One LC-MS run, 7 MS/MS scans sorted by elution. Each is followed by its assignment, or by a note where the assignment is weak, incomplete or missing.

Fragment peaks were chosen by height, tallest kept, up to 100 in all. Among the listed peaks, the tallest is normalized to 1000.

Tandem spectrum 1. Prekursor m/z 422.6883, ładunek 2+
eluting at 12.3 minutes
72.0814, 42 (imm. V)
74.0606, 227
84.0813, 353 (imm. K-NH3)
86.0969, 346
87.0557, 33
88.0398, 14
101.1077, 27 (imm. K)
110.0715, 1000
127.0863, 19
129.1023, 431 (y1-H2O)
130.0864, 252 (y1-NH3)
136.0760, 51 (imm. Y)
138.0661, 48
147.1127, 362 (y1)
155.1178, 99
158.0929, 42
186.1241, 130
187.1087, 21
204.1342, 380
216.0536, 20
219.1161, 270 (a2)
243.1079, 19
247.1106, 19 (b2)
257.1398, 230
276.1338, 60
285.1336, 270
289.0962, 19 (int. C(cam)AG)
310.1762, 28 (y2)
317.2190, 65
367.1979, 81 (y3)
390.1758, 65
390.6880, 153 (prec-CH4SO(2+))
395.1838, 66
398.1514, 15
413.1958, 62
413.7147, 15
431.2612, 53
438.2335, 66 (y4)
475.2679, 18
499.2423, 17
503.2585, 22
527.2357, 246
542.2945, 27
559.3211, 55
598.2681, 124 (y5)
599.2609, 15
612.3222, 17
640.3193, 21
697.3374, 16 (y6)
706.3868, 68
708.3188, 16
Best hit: M(ox)VC(cam)AGYK
Certainty: 99%
Probably co-isolated: HFQNLGK (2+, m/z 422.23): y2 204.1342, b2 285.1336, y3 317.2190, b3 413.1958, y4 431.2612, b4 527.2357, y5 559.3211, b5 640.3193, y6 706.3868

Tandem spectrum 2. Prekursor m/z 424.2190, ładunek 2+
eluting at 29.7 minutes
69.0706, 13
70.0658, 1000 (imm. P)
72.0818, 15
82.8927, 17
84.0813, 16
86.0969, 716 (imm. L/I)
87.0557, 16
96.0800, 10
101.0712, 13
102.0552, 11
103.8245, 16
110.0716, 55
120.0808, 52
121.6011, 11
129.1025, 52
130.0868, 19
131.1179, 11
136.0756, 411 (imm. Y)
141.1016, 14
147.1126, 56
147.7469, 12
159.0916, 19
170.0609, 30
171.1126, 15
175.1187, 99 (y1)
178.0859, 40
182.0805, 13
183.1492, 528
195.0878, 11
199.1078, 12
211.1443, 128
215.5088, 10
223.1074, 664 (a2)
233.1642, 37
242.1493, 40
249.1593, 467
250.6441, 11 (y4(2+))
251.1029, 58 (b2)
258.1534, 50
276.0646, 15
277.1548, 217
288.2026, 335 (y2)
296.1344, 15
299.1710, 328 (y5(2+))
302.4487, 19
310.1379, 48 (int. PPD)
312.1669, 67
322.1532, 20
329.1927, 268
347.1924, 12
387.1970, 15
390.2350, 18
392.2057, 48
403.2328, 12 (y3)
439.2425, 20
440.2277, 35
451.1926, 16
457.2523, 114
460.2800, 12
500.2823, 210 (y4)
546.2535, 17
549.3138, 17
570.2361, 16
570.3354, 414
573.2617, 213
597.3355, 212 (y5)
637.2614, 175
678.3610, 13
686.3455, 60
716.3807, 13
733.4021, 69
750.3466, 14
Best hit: SYPPDLR
Certainty: 90%
Probably co-isolated: IYLQPGR (2+, m/z 423.74): b2 277.1548, y3 329.1927, b3 390.2350, y4 457.2523, y5 570.3354, y6 733.4021

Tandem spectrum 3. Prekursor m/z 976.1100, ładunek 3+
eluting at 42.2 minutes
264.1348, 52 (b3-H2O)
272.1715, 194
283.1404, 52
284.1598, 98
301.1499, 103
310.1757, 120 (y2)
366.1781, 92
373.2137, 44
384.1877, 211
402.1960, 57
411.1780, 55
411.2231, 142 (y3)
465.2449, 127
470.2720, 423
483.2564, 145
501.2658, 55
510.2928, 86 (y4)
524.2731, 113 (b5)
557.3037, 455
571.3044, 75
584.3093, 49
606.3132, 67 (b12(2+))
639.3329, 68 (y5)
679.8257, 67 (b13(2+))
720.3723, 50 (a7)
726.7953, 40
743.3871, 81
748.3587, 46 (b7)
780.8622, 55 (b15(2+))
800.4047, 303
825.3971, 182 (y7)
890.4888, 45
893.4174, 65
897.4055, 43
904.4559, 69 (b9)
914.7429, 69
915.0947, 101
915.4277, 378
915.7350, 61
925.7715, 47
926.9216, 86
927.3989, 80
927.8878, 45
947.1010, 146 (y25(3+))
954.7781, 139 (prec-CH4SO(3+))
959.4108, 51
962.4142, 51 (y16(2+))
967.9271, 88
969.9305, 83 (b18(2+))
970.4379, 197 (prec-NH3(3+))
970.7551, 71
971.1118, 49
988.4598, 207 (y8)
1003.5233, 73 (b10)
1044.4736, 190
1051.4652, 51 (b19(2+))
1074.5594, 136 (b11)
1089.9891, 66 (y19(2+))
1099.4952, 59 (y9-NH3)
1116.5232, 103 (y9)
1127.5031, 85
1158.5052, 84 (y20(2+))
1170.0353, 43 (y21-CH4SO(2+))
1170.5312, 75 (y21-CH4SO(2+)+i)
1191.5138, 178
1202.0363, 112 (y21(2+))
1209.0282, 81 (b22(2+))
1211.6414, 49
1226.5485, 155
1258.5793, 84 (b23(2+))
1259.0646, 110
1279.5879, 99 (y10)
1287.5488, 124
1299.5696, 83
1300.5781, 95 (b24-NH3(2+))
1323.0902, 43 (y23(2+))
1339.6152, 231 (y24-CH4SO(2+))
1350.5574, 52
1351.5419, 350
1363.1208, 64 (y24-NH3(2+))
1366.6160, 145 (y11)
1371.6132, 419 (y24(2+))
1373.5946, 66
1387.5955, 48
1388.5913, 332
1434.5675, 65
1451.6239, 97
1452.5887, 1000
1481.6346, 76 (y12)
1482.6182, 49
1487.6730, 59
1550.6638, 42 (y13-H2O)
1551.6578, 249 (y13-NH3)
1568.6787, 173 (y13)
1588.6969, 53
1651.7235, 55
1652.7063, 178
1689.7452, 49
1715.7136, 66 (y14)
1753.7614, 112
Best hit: SPPEISHGVVAHM(ox)SDSYQYGEEVTYK
Certainty: 99%
Probably co-isolated: AQTTVTC(cam)M(ox)ENGWSPTPR (2+, m/z 976.44): y2 272.1715, b3 301.1499, b4 402.1960, y4 470.2720, b5 501.2658, y5 557.3037, y6 743.3871, y7 800.4047, y11 1350.5574, y14 1651.7235

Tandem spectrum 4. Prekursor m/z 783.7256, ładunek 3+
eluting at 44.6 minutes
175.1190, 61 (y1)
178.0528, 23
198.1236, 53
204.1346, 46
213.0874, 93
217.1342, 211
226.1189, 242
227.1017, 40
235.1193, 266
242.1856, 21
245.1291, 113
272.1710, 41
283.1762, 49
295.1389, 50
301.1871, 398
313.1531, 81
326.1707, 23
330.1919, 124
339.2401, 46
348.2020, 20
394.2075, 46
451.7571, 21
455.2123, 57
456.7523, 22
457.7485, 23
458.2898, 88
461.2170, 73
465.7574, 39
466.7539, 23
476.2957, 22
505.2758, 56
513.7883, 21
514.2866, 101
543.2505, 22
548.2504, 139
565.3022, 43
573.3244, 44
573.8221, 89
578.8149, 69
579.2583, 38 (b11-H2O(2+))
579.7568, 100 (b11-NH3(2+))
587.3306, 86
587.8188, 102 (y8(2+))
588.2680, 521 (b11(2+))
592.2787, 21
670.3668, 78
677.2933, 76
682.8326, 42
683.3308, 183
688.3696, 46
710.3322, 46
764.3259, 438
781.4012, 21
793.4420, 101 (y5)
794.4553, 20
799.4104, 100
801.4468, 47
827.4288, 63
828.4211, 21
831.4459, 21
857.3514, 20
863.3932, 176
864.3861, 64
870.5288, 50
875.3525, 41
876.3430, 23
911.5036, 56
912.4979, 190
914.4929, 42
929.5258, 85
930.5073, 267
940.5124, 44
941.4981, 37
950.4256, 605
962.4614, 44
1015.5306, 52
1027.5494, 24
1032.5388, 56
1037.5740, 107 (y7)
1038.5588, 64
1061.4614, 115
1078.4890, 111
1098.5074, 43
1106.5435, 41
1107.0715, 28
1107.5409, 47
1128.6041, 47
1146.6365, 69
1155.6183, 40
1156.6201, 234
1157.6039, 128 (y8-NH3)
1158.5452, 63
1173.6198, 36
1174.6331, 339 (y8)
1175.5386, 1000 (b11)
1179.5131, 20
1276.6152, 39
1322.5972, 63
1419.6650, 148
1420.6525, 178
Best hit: AGDKENIFNADHFPLWYRR
Certainty: 60%
Close rivals: none of these, 40%

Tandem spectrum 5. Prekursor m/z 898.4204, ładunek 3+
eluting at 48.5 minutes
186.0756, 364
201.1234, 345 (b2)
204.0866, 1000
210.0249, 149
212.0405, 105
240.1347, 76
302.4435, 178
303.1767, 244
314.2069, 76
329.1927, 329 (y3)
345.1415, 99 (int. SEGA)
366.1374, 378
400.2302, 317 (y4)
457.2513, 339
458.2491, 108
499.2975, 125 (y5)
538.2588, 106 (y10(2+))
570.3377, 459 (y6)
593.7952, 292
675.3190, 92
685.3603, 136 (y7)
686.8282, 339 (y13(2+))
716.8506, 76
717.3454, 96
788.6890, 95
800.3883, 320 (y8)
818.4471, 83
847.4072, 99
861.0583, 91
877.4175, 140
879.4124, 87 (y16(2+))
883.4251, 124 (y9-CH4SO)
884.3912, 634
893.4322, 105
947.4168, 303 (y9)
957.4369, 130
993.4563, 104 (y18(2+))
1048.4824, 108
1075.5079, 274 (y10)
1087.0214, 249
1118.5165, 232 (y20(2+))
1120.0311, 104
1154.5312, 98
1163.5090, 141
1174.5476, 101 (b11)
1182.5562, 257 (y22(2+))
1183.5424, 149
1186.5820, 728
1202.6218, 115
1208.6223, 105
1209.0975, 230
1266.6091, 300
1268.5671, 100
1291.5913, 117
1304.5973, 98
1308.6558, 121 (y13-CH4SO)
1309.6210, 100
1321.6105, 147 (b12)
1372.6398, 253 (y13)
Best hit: LSEGASYLDHTFPAEKM(ox)DDAVAPGR
Certainty: 99%

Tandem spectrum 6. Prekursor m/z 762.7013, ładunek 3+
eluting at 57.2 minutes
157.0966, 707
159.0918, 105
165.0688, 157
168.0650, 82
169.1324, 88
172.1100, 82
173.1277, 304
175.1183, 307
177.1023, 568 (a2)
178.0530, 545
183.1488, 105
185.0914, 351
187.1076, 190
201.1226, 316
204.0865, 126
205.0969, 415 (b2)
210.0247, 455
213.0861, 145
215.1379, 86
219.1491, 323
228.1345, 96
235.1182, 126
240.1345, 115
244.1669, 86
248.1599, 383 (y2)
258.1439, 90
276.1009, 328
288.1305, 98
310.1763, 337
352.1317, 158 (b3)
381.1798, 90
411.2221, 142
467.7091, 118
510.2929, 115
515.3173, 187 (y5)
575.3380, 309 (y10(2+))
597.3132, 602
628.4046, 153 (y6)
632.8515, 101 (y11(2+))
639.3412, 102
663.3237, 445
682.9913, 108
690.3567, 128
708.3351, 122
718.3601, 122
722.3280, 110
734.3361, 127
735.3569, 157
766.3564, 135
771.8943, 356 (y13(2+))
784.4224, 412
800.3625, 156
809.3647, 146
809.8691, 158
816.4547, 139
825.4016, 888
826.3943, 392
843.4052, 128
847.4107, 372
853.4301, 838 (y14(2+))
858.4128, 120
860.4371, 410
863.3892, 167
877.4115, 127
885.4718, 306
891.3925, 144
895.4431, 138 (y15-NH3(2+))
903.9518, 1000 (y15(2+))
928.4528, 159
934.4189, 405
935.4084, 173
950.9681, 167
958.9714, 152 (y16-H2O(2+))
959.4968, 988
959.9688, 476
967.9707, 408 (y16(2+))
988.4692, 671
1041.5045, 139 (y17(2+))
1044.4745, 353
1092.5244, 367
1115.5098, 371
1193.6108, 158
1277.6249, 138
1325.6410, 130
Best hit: GFM(ox)QTYYDDHLRDLGPLTK
Certainty: 99%

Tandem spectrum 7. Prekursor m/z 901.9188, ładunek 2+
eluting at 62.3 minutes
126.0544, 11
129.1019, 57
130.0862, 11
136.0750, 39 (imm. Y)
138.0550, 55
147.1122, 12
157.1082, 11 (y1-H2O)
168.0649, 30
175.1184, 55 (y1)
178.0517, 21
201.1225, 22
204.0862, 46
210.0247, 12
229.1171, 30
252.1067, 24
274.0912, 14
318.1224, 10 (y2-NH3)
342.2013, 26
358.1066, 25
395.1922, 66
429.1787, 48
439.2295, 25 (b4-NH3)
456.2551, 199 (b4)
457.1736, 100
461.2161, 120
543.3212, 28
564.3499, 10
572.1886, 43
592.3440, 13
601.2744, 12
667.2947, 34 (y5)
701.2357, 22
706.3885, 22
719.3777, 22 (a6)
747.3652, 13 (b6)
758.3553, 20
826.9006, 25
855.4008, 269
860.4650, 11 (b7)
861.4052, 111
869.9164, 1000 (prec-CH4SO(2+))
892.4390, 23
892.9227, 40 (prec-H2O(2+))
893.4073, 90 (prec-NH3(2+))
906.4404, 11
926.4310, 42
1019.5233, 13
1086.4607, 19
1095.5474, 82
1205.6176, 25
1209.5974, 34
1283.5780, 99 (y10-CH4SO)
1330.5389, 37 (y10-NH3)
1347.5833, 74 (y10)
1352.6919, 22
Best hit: RALDQYLM(ox)EFNAC(cam)R
Certainty: 90%

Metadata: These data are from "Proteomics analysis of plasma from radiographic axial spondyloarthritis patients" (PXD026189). The specimen is from Homo sapiens. Plasma proteomics of biologic-naive axial spondyloarthritis patients before and during treatment with the TNF inhibitor adalimumab, sampled at baseline, day 3-5, week 2 and week 14. Patients were classified as responders or non-responders by ASAS20 at week 14 to find markers of treatment effect and response. The sample: material: depleted plasma; treatment: adalimumab; clinical group: axial spondyloarthritis, non-responder. Enzyme used for proteolysis: trypsin. Acquired on Q Exactive HF.